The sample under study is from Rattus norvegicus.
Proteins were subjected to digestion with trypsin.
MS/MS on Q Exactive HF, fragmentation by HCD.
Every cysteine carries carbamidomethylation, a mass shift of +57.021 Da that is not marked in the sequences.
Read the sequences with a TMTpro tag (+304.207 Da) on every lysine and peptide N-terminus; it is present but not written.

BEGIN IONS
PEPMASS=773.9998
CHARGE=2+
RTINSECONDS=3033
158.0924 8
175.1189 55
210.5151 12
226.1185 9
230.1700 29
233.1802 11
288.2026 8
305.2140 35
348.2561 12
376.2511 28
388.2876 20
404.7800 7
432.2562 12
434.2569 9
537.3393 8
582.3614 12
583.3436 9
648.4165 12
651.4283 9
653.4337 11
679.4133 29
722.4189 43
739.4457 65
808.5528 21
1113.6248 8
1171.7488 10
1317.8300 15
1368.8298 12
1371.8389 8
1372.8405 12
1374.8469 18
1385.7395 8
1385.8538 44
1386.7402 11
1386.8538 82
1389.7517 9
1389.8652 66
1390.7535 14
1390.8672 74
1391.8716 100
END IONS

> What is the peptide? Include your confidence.
AKPPLGSLR 0.99

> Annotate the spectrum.
y7 (739.4457) | y1 (175.1189) | y7-NH3 (722.4189) | whole tag (305.2140) | b1 (376.2511) | b2 (808.5528) | a1 (348.2561) | y4 (432.2562) | y8 (1171.7488) | y1-NH3 (158.0924) | y2 (288.2026)

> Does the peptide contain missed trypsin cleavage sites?
The peptide contains none.